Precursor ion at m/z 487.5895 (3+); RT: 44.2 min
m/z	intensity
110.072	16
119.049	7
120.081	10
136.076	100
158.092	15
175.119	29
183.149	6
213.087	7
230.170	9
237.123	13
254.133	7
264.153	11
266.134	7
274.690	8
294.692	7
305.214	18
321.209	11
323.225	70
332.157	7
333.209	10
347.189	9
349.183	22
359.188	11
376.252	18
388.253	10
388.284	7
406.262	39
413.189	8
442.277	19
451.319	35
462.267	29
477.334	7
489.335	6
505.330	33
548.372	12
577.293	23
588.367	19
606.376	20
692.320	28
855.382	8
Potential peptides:
* [TMTpro]-TVTYDDLSSR [99%]
PTMs: a TMTpro tag on the N-terminus
Share of listed intensity explained: 54%
Backbone bonds with an ion: 8 of 9
Identified fragments:
* 136.076 = Imm-Y
* 406.262 = b1
* 505.330 = b2
* 175.119 = y1
* 462.267 = y4
* 692.320 = y6
* 577.293 = y5
* 349.183 = y3
* 606.376 = b3
* 588.367 = b3-H2O
* 305.214 = cleaved tag
* 158.092 = y1-NH3
* 855.382 = y7
* 332.157 = y3-NH3
* 477.334 = a2

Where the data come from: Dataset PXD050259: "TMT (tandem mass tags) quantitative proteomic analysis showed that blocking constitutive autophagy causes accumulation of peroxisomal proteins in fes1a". Biological source: Arabidopsis thaliana. Conditions of this sample: material: seedlings; medium: MS solid medium. Cleavage enzyme: trypsin. Spectra were recorded on Q Exactive HF using HCD fragmentation.